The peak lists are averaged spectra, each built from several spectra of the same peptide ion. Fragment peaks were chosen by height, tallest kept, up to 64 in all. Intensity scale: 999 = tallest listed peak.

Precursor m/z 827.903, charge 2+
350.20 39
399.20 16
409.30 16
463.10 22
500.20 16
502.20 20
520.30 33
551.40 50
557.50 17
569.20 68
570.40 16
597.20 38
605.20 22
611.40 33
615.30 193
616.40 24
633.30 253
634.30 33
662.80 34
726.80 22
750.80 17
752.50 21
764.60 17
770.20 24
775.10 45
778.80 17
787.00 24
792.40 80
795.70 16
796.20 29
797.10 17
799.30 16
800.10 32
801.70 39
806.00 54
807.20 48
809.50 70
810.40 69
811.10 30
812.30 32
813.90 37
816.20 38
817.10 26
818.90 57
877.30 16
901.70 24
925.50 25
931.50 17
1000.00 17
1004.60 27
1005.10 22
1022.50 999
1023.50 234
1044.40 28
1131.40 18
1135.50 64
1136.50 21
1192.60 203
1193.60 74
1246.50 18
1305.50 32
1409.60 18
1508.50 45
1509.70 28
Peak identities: 350.20 -> b3, 409.30 -> y3, 463.10 -> b4, 520.30 -> b5, 605.20 -> a6, 611.40 -> y5, 615.30 -> b6-H2O, 616.40 -> b6-H2O M+1, 633.30 -> b6, 634.30 -> b6 M+1, 818.90 -> prec-H2O^2, 925.50 -> y8, 931.50 -> b9, 1004.60 -> y9-H2O, 1022.50 -> y9, 1023.50 -> y9 M+1, 1044.40 -> b10, 1135.50 -> y10, 1136.50 -> y10 M+1, 1192.60 -> y11, 1193.60 -> y11 M+1, 1246.50 -> b12, 1409.60 -> b13, 1508.50 -> b14, 1509.70 -> b14 M+1
Matches:
#1 DSM(ox)IGLPSNLSDYVK | 0.99
Modifications: oxidation on M3 | Molecular formula: C71H115N17O26S | Source protein: Probable pyruvate dehydrogenase protein X component, mitochondrial (SPCC1259.09c, O94709) | Protein positions: 358-372 | Taxon: Schizosaccharomyces pombe | Residues the ladder does not order: D1-M3, S8-N9, S11-D12

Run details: The analysed material came from Schizosaccharomyces pombe. Frag. method: CID. The fragment scans are low resolution (about ±0.5 m/z).